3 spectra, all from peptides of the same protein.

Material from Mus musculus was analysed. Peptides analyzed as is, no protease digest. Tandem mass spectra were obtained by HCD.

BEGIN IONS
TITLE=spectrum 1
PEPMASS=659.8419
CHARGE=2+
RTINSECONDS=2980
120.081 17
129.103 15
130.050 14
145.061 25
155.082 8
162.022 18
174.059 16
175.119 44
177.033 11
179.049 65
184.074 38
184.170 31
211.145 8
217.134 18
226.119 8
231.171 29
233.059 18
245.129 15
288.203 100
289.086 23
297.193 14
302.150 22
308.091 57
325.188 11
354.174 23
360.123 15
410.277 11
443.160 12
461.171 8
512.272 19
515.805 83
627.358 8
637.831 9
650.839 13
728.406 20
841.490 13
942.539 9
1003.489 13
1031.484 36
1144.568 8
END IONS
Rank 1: [Acetyl]-MDATLTAREIR
Match confidence: 99%
Identified fragments: {"174.059": "b1", "175.119": "y1", "288.203": "y2", "289.086": "b2", "360.123": "b3", "443.160": "b4-H2O", "461.171": "b4", "515.805": "y9 2+", "627.358": "y5-NH3", "650.839": "parent-H2O 2+", "728.406": "y6-NH3", "841.490": "y7-NH3", "942.539": "y8-NH3", "1003.489": "a9", "1031.484": "b9", "1144.568": "b10"}

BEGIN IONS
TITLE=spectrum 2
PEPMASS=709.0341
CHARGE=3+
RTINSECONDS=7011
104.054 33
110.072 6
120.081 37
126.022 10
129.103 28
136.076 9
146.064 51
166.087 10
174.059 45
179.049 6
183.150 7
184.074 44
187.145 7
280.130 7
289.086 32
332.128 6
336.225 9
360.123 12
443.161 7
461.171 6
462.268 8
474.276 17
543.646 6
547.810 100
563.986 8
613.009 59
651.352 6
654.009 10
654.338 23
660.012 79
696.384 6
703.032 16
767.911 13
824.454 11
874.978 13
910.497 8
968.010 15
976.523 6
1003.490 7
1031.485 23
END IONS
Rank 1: [Acetyl]-MDATLTAREIRERFINF
Match confidence: 98%
Identified fragments: {"104.054": "immonium M", "120.081": "immonium F", "146.064": "a1", "166.087": "y1", "174.059": "b1", "280.130": "y2", "289.086": "b2", "332.128": "a3", "360.123": "b3", "443.161": "b4-H2O", "461.171": "b4", "547.810": "y8 2+", "613.009": "y15 3+", "651.352": "y16 3+", "696.384": "y5", "703.032": "parent-H2O 3+", "767.911": "y12-NH3 2+", "824.454": "y13-NH3 2+", "874.978": "y14-NH3 2+", "910.497": "y15-NH3 2+", "968.010": "y16-NH3 2+", "976.523": "y16 2+", "1003.490": "a9", "1031.485": "b9"}

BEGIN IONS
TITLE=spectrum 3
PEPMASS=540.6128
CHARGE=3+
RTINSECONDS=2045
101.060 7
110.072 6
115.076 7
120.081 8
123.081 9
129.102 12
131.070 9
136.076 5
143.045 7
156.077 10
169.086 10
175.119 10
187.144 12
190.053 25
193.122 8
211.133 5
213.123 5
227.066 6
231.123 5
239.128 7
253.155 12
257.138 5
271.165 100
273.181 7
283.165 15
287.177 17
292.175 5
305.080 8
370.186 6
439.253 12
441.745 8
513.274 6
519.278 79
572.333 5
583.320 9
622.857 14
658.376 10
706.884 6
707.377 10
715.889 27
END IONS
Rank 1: [Acetyl]-M[Oxidation]DATLTAREIRER
Match confidence: 99%
Identified fragments: {"175.119": "y1", "190.053": "b1", "287.177": "y4 2+", "305.080": "b2", "439.253": "y11 3+", "519.278": "parent-CH4SO 3+", "572.333": "y9 2+", "622.857": "y10 2+", "658.376": "y11 2+", "706.884": "y12-H2O 2+", "707.377": "y12-NH3 2+", "715.889": "y12 2+"}

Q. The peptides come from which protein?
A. Alanine--tRNA ligase, cytoplasmic (Aars1, Q8BGQ7).

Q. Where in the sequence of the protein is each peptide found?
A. MDATLTAREIR (1-11), MDATLTAREIRER (1-13), MDATLTAREIRERFINF (1-17).

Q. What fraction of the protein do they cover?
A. 2% (17 of 968 residues).